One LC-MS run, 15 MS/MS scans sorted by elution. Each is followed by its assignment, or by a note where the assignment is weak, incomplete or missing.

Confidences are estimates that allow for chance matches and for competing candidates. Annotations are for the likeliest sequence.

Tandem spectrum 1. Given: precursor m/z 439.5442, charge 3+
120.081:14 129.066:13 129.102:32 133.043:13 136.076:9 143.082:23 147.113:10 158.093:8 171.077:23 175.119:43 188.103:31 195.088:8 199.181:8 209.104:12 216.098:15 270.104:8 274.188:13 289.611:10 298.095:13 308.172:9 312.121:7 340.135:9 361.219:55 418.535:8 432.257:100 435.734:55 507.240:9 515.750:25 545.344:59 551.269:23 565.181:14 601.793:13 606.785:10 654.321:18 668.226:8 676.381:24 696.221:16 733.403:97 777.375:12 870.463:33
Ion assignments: {"175.119": "y1 +R", "274.188": "y2 +V", "361.219": "y3 +S", "432.257": "y4 +A", "545.344": "y5 +L", "676.381": "y6 +M", "733.403": "y7 +G", "870.463": "y8 +H", "435.734": "y8²⁺", "515.750": "y9²⁺ +C[Carbamidomethyl]", "551.269": "y10²⁺ +A", "601.793": "y11²⁺ +T", "216.098": "b2 +NT", "158.093": "y1-NH3", "507.240": "y9-NH3²⁺", "312.121": "b6-H2O²⁺", "188.103": "a2", "195.088": "int HG", "270.104": "int C[Carbamidomethyl]H-CO", "298.095": "int C[Carbamidomethyl]H", "133.043": "imm C(cam)"}
Best match: NTAC[Carbamidomethyl]HGMLASVR, very strong, 99%
Modified residues: carbamidomethylation on C4
Elemental formula: C52H89N19O17S2
Cleavages seen: 11 of 11
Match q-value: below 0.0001
Order not fixed by the main ion series: none

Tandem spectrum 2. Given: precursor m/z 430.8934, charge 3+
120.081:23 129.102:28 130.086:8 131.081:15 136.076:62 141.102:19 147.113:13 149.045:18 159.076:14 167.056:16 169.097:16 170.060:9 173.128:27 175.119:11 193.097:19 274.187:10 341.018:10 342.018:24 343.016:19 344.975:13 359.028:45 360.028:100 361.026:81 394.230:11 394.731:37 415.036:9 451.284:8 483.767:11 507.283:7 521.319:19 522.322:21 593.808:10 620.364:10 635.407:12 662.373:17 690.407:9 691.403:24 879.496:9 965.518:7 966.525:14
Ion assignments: {"147.113": "y1 +K", "131.081": "y2²⁺ +N", "129.102": "y1-H2O", "130.086": "y1-NH3"}
Best match: TNVRVPMMTNK, weak, 60% or something unlisted, weak, 40%

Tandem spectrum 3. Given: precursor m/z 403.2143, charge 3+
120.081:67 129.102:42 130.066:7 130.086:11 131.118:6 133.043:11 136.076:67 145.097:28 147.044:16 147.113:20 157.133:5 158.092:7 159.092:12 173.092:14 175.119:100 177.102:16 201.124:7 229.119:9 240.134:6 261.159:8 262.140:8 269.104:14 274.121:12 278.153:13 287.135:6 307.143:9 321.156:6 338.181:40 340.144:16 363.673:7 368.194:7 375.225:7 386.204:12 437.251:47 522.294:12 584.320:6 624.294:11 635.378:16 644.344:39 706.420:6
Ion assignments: {"147.113": "y1 +K", "278.153": "y2 +M", "129.102": "y1-H2O", "130.086": "y1-NH3", "240.134": "b2-NH3", "120.081": "b2-H2O²⁺", "136.076": "imm Y", "159.092": "imm W"}
Best match: QKPYNWIMK, weak, 40% or something unlisted, weak, 60%
Apparently also in the isolation window: MHAINGFVYR/3 at m/z 403.21, with y1 175.119, b2 269.104, y2 338.181, b3 340.144, y3 437.251, y4 584.320, b6 624.294

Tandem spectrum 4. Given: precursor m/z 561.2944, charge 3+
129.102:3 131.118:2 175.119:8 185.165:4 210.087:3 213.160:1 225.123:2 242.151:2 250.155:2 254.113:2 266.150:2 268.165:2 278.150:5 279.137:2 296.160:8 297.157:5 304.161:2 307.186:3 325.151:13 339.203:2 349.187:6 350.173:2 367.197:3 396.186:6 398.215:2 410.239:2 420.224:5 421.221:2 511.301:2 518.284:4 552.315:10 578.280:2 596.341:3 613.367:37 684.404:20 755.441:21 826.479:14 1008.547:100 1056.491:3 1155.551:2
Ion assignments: {"175.119": "y1 +R", "552.315": "b9²⁺"}
Best match: KTVRYQDVLDSMAR, weak, 40% or something unlisted, weak, 60%

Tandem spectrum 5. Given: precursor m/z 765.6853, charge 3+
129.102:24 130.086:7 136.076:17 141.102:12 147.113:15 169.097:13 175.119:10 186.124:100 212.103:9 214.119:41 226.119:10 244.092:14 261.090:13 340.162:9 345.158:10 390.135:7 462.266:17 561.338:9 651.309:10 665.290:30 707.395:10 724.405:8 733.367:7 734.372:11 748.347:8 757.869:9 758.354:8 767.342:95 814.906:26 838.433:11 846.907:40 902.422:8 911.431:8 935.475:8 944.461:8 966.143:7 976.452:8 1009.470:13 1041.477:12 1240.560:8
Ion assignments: {"147.113": "y1 +K", "707.395": "y6", "1240.560": "y11", "846.907": "y15²⁺", "911.431": "y16²⁺ +E", "1041.477": "y18²⁺ +ME", "214.119": "b2 +NV", "345.158": "b3 +M", "129.102": "y1-H2O", "130.086": "y1-NH3", "814.906": "y15-CH4SO²⁺", "902.422": "y16-H2O²⁺", "1009.470": "y18-CH4SO²⁺", "186.124": "a2", "244.092": "int ADG", "340.162": "int PQN", "390.135": "int MEE"}
Best match: NVMEEPQNLEM[Oxidation]AADGRVTM[Oxidation]K, strong, 90%
Modified residues: oxidation on M11 and oxidation on M19
Elemental formula: C92H155N27O35S3
Cleavages seen: 7 of 19
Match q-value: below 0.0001
Order not fixed by the main ion series: N1-V2, P6-L9, E10-D14, G15-M19

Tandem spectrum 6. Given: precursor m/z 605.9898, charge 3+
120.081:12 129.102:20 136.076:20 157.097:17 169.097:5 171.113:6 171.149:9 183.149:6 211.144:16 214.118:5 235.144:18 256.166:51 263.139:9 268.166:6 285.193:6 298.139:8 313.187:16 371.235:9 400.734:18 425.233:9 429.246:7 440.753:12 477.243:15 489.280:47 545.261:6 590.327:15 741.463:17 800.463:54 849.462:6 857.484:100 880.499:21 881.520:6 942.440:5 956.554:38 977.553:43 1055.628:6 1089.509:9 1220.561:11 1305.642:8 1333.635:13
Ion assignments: {"741.463": "y6", "371.235": "y6²⁺", "211.144": "b2 +LP", "268.166": "b3 +G", "183.149": "a2"}
Best match: LPGSEEM[Oxidation]TTLPEVLKR, weak, 60% or something unlisted, weak, 40%
Apparently also in the isolation window: GVVVGPILSQSR/2 at m/z 606.36, with b2 157.097, b3 256.166, y4 477.243, y5 590.327, y7 800.463, y8 857.484, y9 956.554

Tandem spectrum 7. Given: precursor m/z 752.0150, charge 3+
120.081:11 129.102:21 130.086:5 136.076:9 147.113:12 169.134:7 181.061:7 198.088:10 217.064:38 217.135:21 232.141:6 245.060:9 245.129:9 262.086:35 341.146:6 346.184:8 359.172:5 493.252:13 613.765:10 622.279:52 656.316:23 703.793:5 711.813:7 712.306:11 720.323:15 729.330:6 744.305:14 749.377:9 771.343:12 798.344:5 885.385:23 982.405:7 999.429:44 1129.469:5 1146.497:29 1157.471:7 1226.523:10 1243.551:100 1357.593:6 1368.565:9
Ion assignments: {"147.113": "y1 +K", "798.344": "b7", "129.102": "y1-H2O", "130.086": "y1-NH3", "720.323": "y14-NH3²⁺"}
Best match: TADMEHLGIM[Oxidation]GPMIHADVGDK, very weak, 35% or TADMEHLGIMGPM[Oxidation]IHADVGDK, very weak, 25% or something unlisted, weak, 40%
Positional isomers that this scan does not fully resolve.
Apparently also in the isolation window: M[Oxidation]NPFNNDYFNGR/2 at m/z 752.82, with y2 232.141, b2 262.086, y3 346.184, y4 493.252, y5 656.316, y6 771.343, y7 885.385, y8 999.429, y9 1146.497, y10 1243.551, y11 1357.593

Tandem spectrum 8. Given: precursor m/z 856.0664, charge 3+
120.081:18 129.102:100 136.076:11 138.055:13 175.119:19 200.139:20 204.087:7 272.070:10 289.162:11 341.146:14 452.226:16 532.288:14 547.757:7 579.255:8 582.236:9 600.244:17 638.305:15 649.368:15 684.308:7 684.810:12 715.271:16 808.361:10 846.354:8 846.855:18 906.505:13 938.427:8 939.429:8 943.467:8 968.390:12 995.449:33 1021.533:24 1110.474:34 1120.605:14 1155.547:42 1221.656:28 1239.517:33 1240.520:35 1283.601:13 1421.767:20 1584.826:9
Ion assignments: {"175.119": "y1 +R", "532.288": "y4 +PPY", "943.467": "y7 +TFY", "1155.547": "y9 +PD", "1283.601": "parent²⁺", "120.081": "imm F", "136.076": "imm Y"}
Best match: RGGKDSQMYM[Oxidation]IQPDTFYPPYR, weak, 45% or RGGKDSQM[Oxidation]YMIQPDTFYPPYR, weak, 40%
Positional isomers that this scan does not fully resolve.

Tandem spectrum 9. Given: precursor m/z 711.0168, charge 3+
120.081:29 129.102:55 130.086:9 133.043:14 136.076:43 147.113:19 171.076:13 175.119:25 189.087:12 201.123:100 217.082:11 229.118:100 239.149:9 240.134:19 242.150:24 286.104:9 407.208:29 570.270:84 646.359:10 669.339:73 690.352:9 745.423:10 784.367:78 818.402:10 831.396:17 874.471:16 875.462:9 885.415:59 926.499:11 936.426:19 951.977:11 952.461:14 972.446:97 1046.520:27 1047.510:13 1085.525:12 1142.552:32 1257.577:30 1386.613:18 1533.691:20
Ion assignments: {"175.119": "y1 +R", "407.208": "y3 +TM", "570.270": "y4 +Y", "669.339": "y5 +V", "784.367": "y6 +D", "885.415": "y7 +T", "972.446": "y8 +S", "1085.525": "y9 +L", "1142.552": "y10 +G", "1257.577": "y11 +D", "1386.613": "y12 +E", "1533.691": "y13 +F", "831.396": "y14²⁺ +K", "951.977": "y16²⁺ +LQ", "229.118": "b2 +VE", "745.423": "b6", "874.471": "b7 +E", "1046.520": "b9 +DG", "201.123": "a2", "171.076": "int ST-H2O", "189.087": "int ST", "217.082": "int TD", "242.150": "int LQ", "120.081": "imm F", "136.076": "imm Y"}
Best match: VELQKFEDGLSTDVYTMR, very strong, 99%
Modified residues: none
Elemental formula: C93H147N23O32S
Cleavages seen: 14 of 17
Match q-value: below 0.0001
Order not fixed by the main ion series: V1-E2, L3-Q4, T16-M17

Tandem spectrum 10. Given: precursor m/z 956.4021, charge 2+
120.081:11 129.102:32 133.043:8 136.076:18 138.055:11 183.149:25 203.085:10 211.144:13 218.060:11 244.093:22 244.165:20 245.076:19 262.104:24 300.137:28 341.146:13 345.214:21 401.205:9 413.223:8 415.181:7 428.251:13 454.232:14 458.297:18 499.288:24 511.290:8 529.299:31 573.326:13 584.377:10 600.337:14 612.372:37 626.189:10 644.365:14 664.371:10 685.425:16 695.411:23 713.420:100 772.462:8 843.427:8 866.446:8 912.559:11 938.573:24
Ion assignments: {"262.104": "y2 +QD", "626.189": "y5 +M[Oxidation]GC[Carbamidomethyl]", "203.085": "b2 +MA", "300.137": "b3 +P", "413.223": "b4 +L", "866.446": "b8", "244.093": "y2-H2O", "245.076": "y2-NH3", "133.043": "imm C(cam)"}
Best match: MAPLPENITSTMM[Oxidation]GC[Carbamidomethyl]QD, moderate, 80% or MAPLPENITSTM[Oxidation]MGC[Carbamidomethyl]QD, very weak, 5%
Positional isomers that this scan does not fully resolve.

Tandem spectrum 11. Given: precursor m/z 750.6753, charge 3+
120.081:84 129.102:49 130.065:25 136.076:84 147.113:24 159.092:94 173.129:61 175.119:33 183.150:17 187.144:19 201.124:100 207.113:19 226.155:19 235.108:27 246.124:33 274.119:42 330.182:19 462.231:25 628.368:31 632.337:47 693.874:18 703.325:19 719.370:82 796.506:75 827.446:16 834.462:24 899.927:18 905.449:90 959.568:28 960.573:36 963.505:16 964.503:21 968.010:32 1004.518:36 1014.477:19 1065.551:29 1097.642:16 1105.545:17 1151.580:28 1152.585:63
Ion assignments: {"175.119": "y1 +R", "462.231": "y4 +ASE", "632.337": "y6 +GL", "719.370": "y7 +S", "905.449": "y8 +W", "1004.518": "y9 +V", "274.119": "b2 +SW", "246.124": "a2", "159.092": "imm W"}
Best match: SWWGAAQC[Carbamidomethyl]NGQVWSGLASER, strong, 90%
Modified residues: carbamidomethylation on C8
Elemental formula: C98H140N30O30S
Cleavages seen: 7 of 19
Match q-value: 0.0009
Order not fixed by the main ion series: S1-W2, W3-Q11, G15-L16, A17-E19

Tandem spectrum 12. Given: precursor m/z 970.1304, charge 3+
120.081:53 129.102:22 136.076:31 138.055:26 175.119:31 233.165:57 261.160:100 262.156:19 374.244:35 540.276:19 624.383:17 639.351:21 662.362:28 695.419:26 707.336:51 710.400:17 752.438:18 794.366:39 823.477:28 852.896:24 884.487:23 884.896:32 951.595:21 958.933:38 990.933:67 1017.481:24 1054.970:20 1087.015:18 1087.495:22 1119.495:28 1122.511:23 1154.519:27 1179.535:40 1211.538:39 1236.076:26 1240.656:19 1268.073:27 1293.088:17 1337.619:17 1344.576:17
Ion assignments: {"175.119": "y1 +R", "1017.481": "y9", "884.896": "y15²⁺", "990.933": "y17²⁺ +PD", "1054.970": "y18²⁺ +Q", "1154.519": "y20²⁺ +AQ", "1211.538": "y21²⁺ +N", "1268.073": "y22²⁺ +L", "261.160": "b2 +FL", "374.244": "b3 +I", "852.896": "y15-CH4SO²⁺", "958.933": "y17-CH4SO²⁺", "1122.511": "y20-CH4SO²⁺", "1179.535": "y21-CH4SO²⁺", "1236.076": "y22-CH4SO²⁺", "233.165": "a2", "120.081": "imm F", "136.076": "imm Y"}
Best match: FLILNAQQPDGM[Oxidation]FREDGYVFSSAMR, strong, 90%
Modified residues: oxidation on M12
Elemental formula: C129H194N34O39S2
Cleavages seen: 9 of 24
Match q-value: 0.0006
Order not fixed by the main ion series: F1-L2, A6-Q7, P9-D10, G11-D16, G17-M24

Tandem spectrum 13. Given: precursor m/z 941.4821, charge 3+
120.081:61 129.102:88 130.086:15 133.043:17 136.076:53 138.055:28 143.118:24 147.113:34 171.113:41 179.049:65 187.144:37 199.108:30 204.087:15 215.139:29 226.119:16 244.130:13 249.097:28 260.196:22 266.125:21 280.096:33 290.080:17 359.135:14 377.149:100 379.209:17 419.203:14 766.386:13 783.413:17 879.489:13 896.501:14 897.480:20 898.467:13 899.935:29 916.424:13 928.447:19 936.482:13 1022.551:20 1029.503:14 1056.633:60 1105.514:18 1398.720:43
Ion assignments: {"147.113": "y1 +K", "260.196": "y2 +L", "1056.633": "y9", "897.480": "y15²⁺", "916.424": "b8", "1029.503": "b9 +I", "129.102": "y1-H2O", "130.086": "y1-NH3", "136.076": "imm Y"}
Best match: DADKMNLQIAYNM[Oxidation]EIPKEILSELK, weak, 60% or something unlisted, weak, 40%

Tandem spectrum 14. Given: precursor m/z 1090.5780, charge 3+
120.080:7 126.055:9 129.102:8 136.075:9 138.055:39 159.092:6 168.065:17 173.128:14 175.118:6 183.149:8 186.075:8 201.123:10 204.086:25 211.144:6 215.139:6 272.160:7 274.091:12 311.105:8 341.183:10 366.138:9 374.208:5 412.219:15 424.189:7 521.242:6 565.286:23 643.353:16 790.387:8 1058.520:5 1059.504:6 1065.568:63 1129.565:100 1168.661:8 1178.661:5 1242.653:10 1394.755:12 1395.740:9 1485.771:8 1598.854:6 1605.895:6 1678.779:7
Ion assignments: {"175.118": "y1 +R", "643.353": "y6", "790.387": "y7 +M[Oxidation]", "1129.565": "y10 +PLE", "565.286": "y10²⁺", "1242.653": "y11 +I", "201.123": "b2 +SI", "272.160": "b3 +A", "1168.661": "b12", "1394.755": "b14 +PE", "1065.568": "y10-CH4SO", "341.183": "b4-H2O", "412.219": "b5-H2O", "173.128": "a2", "183.149": "int PI-CO", "211.144": "int PI", "311.105": "int YM[Oxidation]", "374.208": "int PIY", "424.189": "int IYM[Oxidation]", "521.242": "int PIYM[Oxidation]", "136.075": "imm Y"}
Best match: SIASAPALIKSEPEPIYM[Oxidation]LIPLEM[Oxidation]PSANVR, strong, 90%
Modified residues: oxidation on M18 and oxidation on M24
Elemental formula: C146H241N35O45S2
Cleavages seen: 9 of 29
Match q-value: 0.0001
Order not fixed by the main ion series: S1-I2, S4-E12, P13-E14, P15-L19, P21-E23, P25-V29

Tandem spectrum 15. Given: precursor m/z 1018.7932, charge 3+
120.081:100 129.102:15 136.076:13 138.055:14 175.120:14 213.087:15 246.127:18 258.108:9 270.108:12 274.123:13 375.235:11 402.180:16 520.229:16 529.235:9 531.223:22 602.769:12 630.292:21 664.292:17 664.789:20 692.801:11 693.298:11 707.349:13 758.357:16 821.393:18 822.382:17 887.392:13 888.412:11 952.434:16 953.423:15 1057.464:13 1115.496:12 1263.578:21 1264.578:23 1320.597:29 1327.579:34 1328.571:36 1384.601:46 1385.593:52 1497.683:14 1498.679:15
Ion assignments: {"175.120": "y1 +R", "375.235": "y3 +SL", "707.349": "y6 +AM[Oxidation]N", "821.393": "y7 +N", "952.434": "y8 +M", "1115.496": "y9 +Y", "1327.579": "y11 +PD", "664.292": "y11²⁺", "1384.601": "y12 +G", "692.801": "y12²⁺", "1497.683": "y13 +L", "274.123": "b2 +C[Carbamidomethyl]L", "402.180": "b3 +Q", "531.223": "b4 +E", "630.292": "b5 +V", "758.357": "b7 +GA", "887.392": "b8 +E", "1263.578": "y11-CH4SO", "1320.597": "y12-CH4SO", "1057.464": "b10-H2O", "246.127": "a2", "213.087": "int PD", "258.108": "int QE", "270.108": "int GPD", "120.081": "imm F", "136.076": "imm Y", "664.789": "y11²⁺+i", "693.298": "y12²⁺+i", "1264.578": "y11-CH4SO+i", "1385.593": "y12+i", "1498.679": "y13+i"}
Best match: C[Carbamidomethyl]LQEVGAETSFSTFLGPDYMNAM[Oxidation]NSLR, very strong, 99%
Modified residues: carbamidomethylation on C1 and oxidation on M23
Elemental formula: C130H200N34O45S3
Cleavages seen: 15 of 26
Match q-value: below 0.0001
Order not fixed by the main ion series: C1-L2, G6-A7, T9-F14, P17-D18, A22-N24, S25-L26

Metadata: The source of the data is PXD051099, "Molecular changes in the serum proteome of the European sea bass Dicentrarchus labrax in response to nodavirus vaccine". Sample source (organism): Dicentrarchus labrax. Sample details: material: blood serum. Digest: trypsin. Which instrument? Orbitrap Exploris 480.